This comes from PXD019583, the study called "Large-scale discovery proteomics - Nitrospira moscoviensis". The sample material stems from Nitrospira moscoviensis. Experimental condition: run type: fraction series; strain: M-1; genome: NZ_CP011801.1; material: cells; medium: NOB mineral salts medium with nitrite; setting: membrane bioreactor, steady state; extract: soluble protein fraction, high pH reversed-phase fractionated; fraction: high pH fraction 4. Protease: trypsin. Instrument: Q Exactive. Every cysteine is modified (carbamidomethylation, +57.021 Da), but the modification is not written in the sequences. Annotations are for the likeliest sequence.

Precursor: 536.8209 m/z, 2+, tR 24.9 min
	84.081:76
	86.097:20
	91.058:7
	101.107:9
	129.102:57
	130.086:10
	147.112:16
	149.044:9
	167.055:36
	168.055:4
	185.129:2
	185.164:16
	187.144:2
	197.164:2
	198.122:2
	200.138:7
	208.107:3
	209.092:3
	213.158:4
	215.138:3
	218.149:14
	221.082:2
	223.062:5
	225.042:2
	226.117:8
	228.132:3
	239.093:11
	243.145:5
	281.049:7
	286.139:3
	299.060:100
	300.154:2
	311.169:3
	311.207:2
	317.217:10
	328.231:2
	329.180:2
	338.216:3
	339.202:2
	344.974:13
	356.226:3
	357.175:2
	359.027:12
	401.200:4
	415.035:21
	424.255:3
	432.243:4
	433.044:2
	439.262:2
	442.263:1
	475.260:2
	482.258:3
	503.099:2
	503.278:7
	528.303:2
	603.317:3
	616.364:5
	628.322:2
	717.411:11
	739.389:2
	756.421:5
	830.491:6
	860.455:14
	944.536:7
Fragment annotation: 147.11 (y1); 218.15 (y2); 317.22 (y3); 432.24 (y4); 503.28 (y5); 616.36 (y6); 717.41 (y7); 830.49 (y8); 944.54 (y9); 243.15 (b2); 356.23 (b3); 756.42 (b7); 129.10 (y1-H2O); 130.09 (y1-NH3); 200.14 (y2-H2O); 226.12 (b2-NH3); 338.22 (b3-H2O); 339.20 (b3-NH3); 439.26 (b4-H2O); 739.39 (b7-NH3); 101.11 (a1); 328.23 (a3); 528.30 (precursor-NH3++); 286.14 (ADV internal); 300.15 (IAD internal); 311.17 (NIT-H2O internal); 329.18 (NIT internal); 357.18 (ADVA internal); 401.20 (TIAD internal); 442.26 (NITI internal); 84.08 (imm. K-NH3); 86.10 (imm. L/I)
Putative peptide: KNITIADVAK
Confidence: 0.99
Modifications: none
Chemical formula: C47H85N13O15
Theoretical neutral mass: 1071.6288 Da
Precursor error: -1.5 ppm
Intensity explained: 51%
Backbone bonds with an ion: 9 of 9
Protein: Cyanate hydratase (cynS, A0A0K2GAS4)
Position in protein: 17-26
Residues the ladder does not order: none